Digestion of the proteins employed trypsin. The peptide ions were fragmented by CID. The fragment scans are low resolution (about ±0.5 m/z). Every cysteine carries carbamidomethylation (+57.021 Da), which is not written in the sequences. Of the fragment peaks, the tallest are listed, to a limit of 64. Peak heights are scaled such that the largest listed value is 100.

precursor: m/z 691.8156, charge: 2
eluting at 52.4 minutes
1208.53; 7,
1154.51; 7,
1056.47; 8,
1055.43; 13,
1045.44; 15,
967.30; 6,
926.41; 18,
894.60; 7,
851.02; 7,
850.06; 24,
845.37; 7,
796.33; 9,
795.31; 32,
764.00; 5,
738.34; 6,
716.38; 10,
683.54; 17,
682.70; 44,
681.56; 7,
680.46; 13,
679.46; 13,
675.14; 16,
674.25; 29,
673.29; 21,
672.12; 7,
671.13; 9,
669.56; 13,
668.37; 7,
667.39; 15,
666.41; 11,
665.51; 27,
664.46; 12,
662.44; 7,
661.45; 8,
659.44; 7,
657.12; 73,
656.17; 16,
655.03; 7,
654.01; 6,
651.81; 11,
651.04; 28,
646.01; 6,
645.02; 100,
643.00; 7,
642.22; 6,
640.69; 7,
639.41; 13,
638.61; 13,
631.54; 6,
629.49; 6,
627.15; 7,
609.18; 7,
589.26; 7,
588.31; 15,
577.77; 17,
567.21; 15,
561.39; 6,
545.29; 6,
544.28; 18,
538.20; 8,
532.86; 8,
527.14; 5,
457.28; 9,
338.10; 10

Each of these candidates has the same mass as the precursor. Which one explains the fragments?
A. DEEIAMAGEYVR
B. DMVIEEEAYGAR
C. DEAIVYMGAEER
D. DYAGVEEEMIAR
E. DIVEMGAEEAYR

E - DIVEMGAEEAYR. How many b and y ions match? 1 for A, 4 for B, 2 for C, 2 for D and 16 for E.

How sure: 99%
Fragment ions: prec-H2O++ = 682.70, y7 = 795.31, y8 = 926.41, y10++ = 577.77, y5 = 667.39, b10 = 1045.44, b5 = 588.31, y9 = 1055.43, y2 = 338.10, b7 = 716.38, b4 = 457.28, y7 isotope = 796.33, y9 isotope = 1056.47, y4 = 538.20, y5 isotope = 668.37, b11 = 1208.53, b5 isotope = 589.26, b8 = 845.37, y10 = 1154.51, y6 = 738.34